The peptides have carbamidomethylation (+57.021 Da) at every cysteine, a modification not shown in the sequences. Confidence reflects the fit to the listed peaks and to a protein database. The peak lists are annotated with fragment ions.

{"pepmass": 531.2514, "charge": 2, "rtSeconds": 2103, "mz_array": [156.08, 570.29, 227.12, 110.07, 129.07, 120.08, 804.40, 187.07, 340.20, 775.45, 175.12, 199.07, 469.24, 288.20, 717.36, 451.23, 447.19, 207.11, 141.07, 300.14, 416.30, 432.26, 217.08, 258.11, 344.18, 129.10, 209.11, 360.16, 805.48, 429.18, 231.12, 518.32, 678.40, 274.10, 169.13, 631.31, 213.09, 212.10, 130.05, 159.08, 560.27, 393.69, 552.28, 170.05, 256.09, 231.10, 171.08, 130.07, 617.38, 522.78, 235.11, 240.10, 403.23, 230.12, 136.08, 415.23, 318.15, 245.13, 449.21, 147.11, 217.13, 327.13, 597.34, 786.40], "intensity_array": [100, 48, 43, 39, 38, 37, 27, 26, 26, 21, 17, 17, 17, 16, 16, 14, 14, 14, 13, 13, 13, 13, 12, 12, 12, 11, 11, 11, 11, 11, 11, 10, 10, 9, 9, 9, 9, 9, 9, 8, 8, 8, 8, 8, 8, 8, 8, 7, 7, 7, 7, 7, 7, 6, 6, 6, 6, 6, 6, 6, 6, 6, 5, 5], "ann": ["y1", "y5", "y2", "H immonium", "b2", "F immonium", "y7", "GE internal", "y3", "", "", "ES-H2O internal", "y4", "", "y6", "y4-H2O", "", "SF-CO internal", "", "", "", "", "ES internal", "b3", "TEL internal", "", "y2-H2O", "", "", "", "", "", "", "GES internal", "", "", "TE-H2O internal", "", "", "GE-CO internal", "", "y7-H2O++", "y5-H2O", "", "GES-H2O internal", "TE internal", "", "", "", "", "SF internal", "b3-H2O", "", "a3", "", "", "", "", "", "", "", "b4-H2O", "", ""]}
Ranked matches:
#1 AGESFTELAH, probability 0.99
Mods: none; Elemental formula: C46H68N12O17; Error: +5.4 ppm; Intensity explained: 64%; From protein: P2X purinoceptor 2 (P2RX2, Q9UBL9); Location: 248-257; Protein's organism: Homo sapiens

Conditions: This sample is of Homo sapiens origin. For these spectra the fragmentation method was HCD.